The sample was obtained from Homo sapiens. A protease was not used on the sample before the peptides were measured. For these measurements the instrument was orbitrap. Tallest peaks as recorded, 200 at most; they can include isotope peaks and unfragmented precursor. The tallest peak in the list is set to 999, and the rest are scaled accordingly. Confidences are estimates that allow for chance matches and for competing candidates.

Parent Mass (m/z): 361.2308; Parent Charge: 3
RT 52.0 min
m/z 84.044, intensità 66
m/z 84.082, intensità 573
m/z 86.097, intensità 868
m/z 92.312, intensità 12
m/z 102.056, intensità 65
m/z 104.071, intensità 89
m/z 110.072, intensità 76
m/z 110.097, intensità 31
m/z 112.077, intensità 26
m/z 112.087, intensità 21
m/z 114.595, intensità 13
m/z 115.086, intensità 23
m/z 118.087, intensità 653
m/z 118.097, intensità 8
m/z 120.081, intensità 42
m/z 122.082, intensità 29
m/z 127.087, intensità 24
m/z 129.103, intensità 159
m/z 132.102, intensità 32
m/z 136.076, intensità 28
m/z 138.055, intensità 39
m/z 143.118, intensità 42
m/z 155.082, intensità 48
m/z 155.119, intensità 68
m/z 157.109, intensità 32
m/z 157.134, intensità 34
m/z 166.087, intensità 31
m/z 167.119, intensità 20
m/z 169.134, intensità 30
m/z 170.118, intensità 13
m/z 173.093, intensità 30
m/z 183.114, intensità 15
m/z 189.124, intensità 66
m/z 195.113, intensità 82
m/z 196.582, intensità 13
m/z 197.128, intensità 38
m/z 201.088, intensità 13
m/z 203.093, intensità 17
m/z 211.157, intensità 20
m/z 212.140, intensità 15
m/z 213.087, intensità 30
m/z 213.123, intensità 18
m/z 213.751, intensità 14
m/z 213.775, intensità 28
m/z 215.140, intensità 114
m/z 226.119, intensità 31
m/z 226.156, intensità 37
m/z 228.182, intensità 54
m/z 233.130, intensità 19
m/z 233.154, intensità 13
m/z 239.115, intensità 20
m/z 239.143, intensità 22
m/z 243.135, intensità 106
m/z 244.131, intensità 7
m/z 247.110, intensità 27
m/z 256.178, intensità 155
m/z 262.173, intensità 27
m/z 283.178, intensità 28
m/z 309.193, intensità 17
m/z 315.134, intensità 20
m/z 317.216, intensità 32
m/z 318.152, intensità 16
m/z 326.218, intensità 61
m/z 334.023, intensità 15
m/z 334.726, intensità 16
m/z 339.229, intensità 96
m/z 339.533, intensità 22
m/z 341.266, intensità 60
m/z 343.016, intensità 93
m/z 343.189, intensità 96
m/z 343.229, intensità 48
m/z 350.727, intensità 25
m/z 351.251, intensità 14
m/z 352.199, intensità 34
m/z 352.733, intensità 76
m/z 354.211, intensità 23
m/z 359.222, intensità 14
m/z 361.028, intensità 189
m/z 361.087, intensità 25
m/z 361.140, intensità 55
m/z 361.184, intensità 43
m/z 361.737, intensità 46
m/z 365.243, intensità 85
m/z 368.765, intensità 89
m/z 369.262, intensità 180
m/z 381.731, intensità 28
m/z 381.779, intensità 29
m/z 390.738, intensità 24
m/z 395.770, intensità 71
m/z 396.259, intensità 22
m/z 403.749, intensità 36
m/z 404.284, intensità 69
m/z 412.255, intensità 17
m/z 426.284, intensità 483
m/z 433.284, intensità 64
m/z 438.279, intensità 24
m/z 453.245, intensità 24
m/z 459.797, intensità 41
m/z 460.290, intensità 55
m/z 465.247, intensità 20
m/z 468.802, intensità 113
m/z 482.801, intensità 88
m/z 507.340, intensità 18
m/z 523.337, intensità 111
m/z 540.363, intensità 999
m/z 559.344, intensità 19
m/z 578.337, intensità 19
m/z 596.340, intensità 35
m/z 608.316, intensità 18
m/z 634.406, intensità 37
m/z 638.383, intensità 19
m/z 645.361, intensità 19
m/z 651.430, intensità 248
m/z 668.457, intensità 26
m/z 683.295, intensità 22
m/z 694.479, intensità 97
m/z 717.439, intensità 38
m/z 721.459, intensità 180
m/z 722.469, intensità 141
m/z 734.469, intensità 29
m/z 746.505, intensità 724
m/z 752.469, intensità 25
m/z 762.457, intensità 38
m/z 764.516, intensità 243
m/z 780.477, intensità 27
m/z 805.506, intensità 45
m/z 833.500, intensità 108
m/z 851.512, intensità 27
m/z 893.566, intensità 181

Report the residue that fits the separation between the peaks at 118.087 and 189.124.
Gap 71.037: alanine (A), residue mass 71.037.

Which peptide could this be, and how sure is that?
RVLGPKIEAV 99%

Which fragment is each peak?
E-H2O immonium	84.04
K-NH3 immonium	84.08
L/I immonium	86.10
E immonium	102.06
R-NH3 immonium	112.09
y1	118.09
b2-NH3²⁺	120.08
int. GP-CO	127.09
int. GP	155.08
int. EA-CO	173.09
y2	189.12
int. EA	201.09
int. IE-CO	215.14
int. PK	226.16
a2	228.18
int. IE	243.14
b2	256.18
b5²⁺	262.17
int. GPK	283.18
b6-H2O²⁺	317.22
b6²⁺	326.22
a3	341.27
b3-H2O	351.25
b3	369.26
int. LGPK	396.26
b4	426.28
b8-H2O²⁺	438.28
b9²⁺	482.80
b5	523.34
y5	559.34
b6-NH3	634.41
y6-H2O	638.38
b6	651.43
b7-H2O	746.51
b7	764.52
b8	893.57

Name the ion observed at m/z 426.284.
m/z 426.284 represents b4, namely the first 4 residues (RVLG), charge 1+.

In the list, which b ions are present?
b2, b3, b4, b5, b6, b7, b8 and b9.

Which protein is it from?
Hepatoma-derived growth factor-related protein 2 (HDGFL2, Q7Z4V5), residues 549 to 558.

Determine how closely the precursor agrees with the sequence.
The deviation from the calculated m/z of 361.2291 is +4.7 ppm.